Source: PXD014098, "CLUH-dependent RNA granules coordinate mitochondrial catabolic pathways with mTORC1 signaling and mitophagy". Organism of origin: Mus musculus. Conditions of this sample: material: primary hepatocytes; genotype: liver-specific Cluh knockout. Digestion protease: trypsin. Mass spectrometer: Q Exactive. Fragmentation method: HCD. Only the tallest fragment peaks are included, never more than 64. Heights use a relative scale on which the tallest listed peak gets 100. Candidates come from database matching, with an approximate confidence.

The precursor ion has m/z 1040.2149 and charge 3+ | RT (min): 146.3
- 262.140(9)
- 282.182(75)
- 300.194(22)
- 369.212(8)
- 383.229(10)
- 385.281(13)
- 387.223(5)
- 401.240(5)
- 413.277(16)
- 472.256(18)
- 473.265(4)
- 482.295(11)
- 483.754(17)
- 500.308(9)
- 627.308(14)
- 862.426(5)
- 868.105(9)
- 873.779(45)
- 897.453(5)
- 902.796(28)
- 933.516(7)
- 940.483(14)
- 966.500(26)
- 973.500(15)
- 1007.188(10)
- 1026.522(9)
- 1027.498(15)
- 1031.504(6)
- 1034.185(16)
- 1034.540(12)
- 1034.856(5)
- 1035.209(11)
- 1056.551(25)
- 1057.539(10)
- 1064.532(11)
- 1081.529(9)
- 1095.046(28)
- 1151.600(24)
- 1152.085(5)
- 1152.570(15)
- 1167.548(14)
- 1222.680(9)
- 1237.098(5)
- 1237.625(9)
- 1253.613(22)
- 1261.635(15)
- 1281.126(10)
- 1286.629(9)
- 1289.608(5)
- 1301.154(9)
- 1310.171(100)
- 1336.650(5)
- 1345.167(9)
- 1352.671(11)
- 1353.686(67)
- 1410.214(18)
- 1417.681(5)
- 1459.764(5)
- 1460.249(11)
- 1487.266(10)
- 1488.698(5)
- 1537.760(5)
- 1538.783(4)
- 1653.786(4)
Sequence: VTVISPGYIHTNLSVNAVTADGSRYGALDK - very high, 99%
Mods: none | Formula: C137H220N38O45 | Calculated monoisotopic mass: 3117.6095 Da | Intensity explained: 65% | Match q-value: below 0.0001 | From protein: Dehydrogenase/reductase SDR family member 7B (Dhrs7b, Q99J47) | Protein positions: 230-259 | Observed mass: 3117.623 Da | Stretches of unproven order: G7-Y8, T11-L13, S14-V15, N16-A17, G22-L28, D29-K30
Annotation:
- 262.140(9) <y2>
- 282.182(75) <b3-18>
- 300.194(22) <b3>
- 369.212(8) <none>
- 383.229(10) <none>
- 385.281(13) <a4>
- 387.223(5) <none>
- 401.240(5) <internal TVIS>
- 413.277(16) <b4>
- 472.256(18) <none>
- 473.265(4) <none>
- 482.295(11) <b5-18>
- 483.754(17) <y9^2+>
- 500.308(9) <b5>
- 627.308(14) <y12^2+>
- 862.426(5) <y17^2+>
- 868.105(9) <none>
- 873.779(45) <none>
- 897.453(5) <none>
- 902.796(28) <none>
- 933.516(7) <b18^2+>
- 940.483(14) <y27^3+>
- 966.500(26) <y9>
- 973.500(15) <y28^3+>
- 1007.188(10) <y29^3+>
- 1026.522(9) <y20^2+>
- 1027.498(15) <none>
- 1031.504(6) <none>
- 1034.185(16) <none>
- 1034.540(12) <precursor-17^3+>
- 1034.856(5) <none>
- 1035.209(11) <none>
- 1056.551(25) <none>
- 1057.539(10) <none>
- 1064.532(11) <none>
- 1081.529(9) <y10>
- 1095.046(28) <y21^2+>
- 1151.600(24) <y22^2+>
- 1152.085(5) <none>
- 1152.570(15) <y11>
- 1167.548(14) <none>
- 1222.680(9) <none>
- 1237.098(5) <none>
- 1237.625(9) <none>
- 1253.613(22) <y12>
- 1261.635(15) <y24^2+>
- 1281.126(10) <none>
- 1286.629(9) <none>
- 1289.608(5) <none>
- 1301.154(9) <y25-18^2+>
- 1310.171(100) <y25^2+>
- 1336.650(5) <none>
- 1345.167(9) <y26-17^2+>
- 1352.671(11) <y13>
- 1353.686(67) <y26^2+>
- 1410.214(18) <y27^2+>
- 1417.681(5) <none>
- 1459.764(5) <y28^2+>
- 1460.249(11) <none>
- 1487.266(10) <none>
- 1488.698(5) <none>
- 1537.760(5) <y15>
- 1538.783(4) <none>
- 1653.786(4) <none>